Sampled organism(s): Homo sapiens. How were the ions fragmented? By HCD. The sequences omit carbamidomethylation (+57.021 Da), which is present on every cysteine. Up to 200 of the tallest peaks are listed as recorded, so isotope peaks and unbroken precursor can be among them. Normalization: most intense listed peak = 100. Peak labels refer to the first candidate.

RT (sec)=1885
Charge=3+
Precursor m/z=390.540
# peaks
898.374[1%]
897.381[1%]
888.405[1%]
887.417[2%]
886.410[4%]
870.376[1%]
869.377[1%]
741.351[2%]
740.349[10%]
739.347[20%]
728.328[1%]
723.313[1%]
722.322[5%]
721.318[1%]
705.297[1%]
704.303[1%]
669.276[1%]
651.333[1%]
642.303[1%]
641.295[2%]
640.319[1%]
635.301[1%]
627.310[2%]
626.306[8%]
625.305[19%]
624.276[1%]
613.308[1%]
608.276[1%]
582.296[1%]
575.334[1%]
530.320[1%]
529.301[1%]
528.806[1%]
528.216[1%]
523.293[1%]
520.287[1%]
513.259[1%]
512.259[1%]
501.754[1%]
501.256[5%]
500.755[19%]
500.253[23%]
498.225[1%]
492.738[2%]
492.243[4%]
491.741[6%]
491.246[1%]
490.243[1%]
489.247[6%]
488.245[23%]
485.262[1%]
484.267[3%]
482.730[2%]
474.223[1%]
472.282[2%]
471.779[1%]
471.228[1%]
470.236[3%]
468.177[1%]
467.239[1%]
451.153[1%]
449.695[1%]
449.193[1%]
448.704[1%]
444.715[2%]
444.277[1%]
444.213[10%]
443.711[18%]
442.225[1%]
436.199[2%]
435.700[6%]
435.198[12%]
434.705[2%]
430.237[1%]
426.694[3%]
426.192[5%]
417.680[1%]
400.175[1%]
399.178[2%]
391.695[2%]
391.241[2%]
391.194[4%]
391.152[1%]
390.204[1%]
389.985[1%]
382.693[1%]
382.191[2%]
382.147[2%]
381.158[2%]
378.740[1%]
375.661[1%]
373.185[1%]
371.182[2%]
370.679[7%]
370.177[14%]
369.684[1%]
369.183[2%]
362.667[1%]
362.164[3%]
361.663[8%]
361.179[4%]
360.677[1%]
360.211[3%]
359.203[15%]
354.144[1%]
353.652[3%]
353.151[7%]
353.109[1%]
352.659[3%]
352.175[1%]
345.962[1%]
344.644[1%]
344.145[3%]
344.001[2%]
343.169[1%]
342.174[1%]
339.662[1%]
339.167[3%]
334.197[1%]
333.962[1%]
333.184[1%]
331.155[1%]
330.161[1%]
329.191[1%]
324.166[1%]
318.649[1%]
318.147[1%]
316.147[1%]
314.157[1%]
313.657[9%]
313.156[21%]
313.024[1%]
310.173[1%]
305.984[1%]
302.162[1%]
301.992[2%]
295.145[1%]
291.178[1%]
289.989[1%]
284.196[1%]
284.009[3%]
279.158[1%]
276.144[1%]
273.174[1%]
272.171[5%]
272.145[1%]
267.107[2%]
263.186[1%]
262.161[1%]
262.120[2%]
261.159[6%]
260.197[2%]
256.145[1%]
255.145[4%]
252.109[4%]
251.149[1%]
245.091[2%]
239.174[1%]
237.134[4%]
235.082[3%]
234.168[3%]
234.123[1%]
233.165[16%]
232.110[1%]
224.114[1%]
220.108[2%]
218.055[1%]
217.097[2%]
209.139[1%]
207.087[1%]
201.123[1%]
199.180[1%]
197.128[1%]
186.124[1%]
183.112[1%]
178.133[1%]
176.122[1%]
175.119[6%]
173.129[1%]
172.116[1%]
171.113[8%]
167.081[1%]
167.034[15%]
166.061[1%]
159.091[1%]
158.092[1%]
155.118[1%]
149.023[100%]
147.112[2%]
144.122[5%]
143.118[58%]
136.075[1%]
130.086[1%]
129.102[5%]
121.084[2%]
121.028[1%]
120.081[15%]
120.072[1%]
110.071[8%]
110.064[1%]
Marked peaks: immonium H 110.071; immonium F 120.081; immonium F iso1 121.084; a2 143.118; a2 iso1 144.122; y1-17 158.092; b2 171.113; b2 iso1 172.116; y1 175.119; y1 iso1 176.122; internal NH-28 224.114; internal LF-28 233.165; internal FN-28 234.123; internal LF-28 iso1 234.168; internal NH 252.109; y2-17 255.145; y2-17 iso1 256.145; internal LF 261.159; internal FN 262.120; internal LF iso1 262.161; internal HE 267.107; y2 272.171; y2 iso1 273.174; b3 284.196; y5^2 313.156; y5^2 iso1 313.657; y5^2 iso2 314.157; y3-17 342.174; y3 359.203; y3 iso1 360.211; y6-17^2 361.663; y6-17^2 iso1 362.164; y6-17^2 iso2 362.667; y6^2 370.177; y6^2 iso1 370.679; y6^2 iso2 371.182; internal FNH 399.178; y7-18^2 434.705; y7-17^2 435.198; y7-17^2 iso1 435.700; y7-17^2 iso2 436.199; y7^2 443.711; y7^2 iso1 444.213; y7^2 iso2 444.715; y4-18 470.236; y4 488.245; y4 iso1 489.247; y8-17^2 491.741; y8-17^2 iso1 492.243; y8^2 500.253; y8^2 iso1 500.755; y8^2 iso2 501.256; y8^2 iso3 501.754; internal LFNH 512.259; internal LFNH iso1 513.259; internal FNHE 528.216; y5-17 608.276; y5 625.305; y5 iso1 626.306; y5 iso2 627.310; y6-17 722.322; y6 739.347; y6 iso1 740.349; y6 iso2 741.351; y7 886.410; y7 iso1 887.417
Candidate: GILFNHESPR
Confidence: 99%
Modified residues: none
Elemental formula: C52H80N16O15
Calculated mass: 1168.5989 Da
Share of listed intensity explained: 63%
Source protein: GDP-mannose 4,6 dehydratase (GMDS, O60547)
Protein positions: 204-213
Species: Homo sapiens
Residues the ladder does not order: G1-I2